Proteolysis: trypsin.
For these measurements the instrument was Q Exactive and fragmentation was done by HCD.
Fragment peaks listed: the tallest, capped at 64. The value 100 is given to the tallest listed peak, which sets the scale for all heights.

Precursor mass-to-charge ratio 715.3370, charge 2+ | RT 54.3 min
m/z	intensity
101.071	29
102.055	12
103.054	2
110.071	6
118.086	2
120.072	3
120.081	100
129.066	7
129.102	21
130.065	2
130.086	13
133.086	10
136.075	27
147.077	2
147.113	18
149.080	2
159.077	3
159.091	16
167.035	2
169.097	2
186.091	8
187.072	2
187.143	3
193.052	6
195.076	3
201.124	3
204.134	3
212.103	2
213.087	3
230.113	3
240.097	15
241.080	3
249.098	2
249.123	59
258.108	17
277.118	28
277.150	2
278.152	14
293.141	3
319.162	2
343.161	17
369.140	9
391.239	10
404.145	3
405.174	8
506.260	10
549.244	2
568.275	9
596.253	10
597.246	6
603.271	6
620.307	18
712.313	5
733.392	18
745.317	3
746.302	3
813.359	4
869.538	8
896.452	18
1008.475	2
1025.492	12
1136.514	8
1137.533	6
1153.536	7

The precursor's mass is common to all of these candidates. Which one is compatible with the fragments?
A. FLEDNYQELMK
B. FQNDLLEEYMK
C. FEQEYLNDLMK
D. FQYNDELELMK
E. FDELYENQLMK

C: FEQEYLNDLMK. How many b and y ions does each candidate match? 3 for A, 2 for B, 11 for C, 3 for D and 3 for E.

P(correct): 0.99
Fragment ions: 101.071 -> Q immonium; 102.055 -> E immonium; 120.081 -> F immonium; 129.102 -> y1-H2O+; 130.086 -> y1-NH3+; 136.075 -> Y immonium; 147.113 -> y1+; 230.113 -> int(EQ-CO); 240.097 -> int(EQ-H2O); 249.123 -> a2+; 258.108 -> int(EQ); 277.118 -> b2+; 278.152 -> y2+; 343.161 -> int(LND); 391.239 -> y3+; 405.174 -> b3+; 506.260 -> y4+; 568.275 -> y9-H2O++; 603.271 -> y5-NH3+; 620.307 -> y5+; 733.392 -> y6+; 896.452 -> y7+; 1008.475 -> y8-NH3+; 1025.492 -> y8+; 1136.514 -> y9-NH3+; 1153.536 -> y9+